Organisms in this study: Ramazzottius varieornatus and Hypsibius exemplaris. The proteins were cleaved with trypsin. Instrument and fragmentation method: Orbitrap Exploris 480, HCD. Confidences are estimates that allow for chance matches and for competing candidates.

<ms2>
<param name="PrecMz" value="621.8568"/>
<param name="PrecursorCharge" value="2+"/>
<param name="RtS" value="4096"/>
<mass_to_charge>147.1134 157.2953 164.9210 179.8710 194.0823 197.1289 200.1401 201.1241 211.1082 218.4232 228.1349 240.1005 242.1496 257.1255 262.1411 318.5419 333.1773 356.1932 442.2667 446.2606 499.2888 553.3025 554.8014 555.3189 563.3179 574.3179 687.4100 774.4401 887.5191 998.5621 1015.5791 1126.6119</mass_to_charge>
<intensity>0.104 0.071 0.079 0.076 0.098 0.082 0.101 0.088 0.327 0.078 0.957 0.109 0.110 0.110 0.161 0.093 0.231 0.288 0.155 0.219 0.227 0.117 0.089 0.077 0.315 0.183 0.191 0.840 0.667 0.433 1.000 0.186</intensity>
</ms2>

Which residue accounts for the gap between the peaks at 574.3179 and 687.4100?
A residue mass of 113.0841, that of leucine or isoleucine (L/I), matches the observed gap of 113.0921.

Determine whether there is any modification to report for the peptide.
The answer is no.

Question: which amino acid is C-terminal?
Lysine, symbol K.

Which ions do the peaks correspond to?
- y1 +K, 147.11
- y2 +D, 262.14
- y3 +A, 333.18
- y4 +L, 446.26
- y5 +Q, 574.32
- y6 +L, 687.41
- y7 +S, 774.44
- y8 +L, 887.52
- y9 +Q, 1015.58
- b2 +VQ, 228.13
- b3 +Q, 356.19
- y9-NH3, 998.56
- y9-H2O^2+, 499.29
- y10-NH3, 1126.61
- y10-H2O^2+, 563.32
- b2-NH3, 211.11
- a2, 200.14
- internal LS, 201.12
- internal QL, 242.15
- internal QQ, 257.13
- internal QLSL, 442.27

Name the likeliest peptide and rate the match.
VQQLSLQLADK
Posterior probability: 99%